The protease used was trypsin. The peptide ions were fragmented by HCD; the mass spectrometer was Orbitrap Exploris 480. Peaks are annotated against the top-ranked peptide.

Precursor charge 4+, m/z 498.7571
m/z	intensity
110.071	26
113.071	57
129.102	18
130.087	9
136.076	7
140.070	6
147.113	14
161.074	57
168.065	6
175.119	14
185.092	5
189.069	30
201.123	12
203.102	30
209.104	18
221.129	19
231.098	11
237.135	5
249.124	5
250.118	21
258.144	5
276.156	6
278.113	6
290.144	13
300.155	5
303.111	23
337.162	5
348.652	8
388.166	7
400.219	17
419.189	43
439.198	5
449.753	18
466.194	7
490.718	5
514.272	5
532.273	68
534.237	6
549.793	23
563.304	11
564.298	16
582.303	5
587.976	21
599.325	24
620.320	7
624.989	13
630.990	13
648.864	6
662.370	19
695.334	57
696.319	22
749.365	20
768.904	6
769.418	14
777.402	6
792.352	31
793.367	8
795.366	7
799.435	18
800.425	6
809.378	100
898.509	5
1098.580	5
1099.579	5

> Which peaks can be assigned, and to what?
y1 = 147.113, y2 = 276.156, y5 = 563.304, y6 = 662.370, y7 = 799.435, y7 2+ = 400.219, y8 = 898.509, y8 2+ = 449.753, y9 2+ = 514.272, y10 = 1098.580, y10 2+ = 549.793, y11 2+ = 599.325, y12 2+ = 648.864, y14 2+ = 777.402, y15 3+ = 564.298, y16 3+ = 587.976, y17 3+ = 630.990, b2 = 231.098, b4 = 439.198, b6 2+ = 348.652, b7 = 795.366, y1-H2O = 129.102, y1-NH3 = 130.087, y2-H2O = 258.144, y14-NH3 2+ = 768.904, a2 = 203.102, VAE internal = 300.155, AHQ internal = 337.162, imm. H = 110.071, y10 isotope = 1099.579

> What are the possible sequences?
1. TEAHQEVVAEVHVSTVEK: confident